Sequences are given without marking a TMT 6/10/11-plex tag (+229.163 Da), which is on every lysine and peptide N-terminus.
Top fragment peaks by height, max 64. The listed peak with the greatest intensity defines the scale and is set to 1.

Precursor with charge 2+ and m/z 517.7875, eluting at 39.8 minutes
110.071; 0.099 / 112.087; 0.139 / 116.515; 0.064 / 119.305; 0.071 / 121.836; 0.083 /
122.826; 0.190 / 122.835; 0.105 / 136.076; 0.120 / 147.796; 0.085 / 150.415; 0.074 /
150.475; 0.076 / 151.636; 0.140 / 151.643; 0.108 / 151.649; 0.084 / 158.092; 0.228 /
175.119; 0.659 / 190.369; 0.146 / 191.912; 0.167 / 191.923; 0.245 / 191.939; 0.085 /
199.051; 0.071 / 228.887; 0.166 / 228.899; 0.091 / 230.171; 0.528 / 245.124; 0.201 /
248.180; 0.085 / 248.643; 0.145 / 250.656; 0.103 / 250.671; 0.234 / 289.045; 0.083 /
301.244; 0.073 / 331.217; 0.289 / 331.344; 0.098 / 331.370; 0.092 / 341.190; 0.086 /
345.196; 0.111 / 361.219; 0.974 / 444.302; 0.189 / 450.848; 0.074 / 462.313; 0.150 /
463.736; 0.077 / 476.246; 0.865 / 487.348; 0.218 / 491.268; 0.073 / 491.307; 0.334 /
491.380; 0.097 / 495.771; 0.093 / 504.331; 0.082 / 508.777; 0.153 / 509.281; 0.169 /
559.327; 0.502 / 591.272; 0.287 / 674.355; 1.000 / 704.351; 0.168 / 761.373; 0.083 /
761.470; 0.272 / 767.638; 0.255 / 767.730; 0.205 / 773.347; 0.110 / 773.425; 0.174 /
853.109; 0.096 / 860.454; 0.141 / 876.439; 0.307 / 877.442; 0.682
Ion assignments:
- 175.119: y(1)
- 361.219: y(3)
- 476.246: y(4)
- 591.272: y(5)
- 704.351: y(6)
- 331.217: b(1)
- 444.302: b(2)
- 559.327: b(3)
- 674.355: b(4)
- 773.425: b(5)
- 860.454: b(6)
- 158.092: y(1)-NH3
- 245.124: y(2)-NH3
- 508.777: p-H2O++
- 112.087: immonium R-NH3
- 230.171: whole tag
- 509.281: p-H2O++ 13C
Likeliest peptide: TLN[Deamidated]DVSR
Assignment confidence: 0.99
Modifications: deamidation on N3 | Precursor mass error: -0.2 ppm | Bond coverage: 6 of 6 | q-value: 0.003 | Observed mass: 1033.560 Da | Residues the ladder does not order: none

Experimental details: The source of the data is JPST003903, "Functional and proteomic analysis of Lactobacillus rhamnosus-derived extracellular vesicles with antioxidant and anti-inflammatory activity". Sample: Lacticaseibacillus rhamnosus. enzyme=trypsin. Fragmentation by HCD.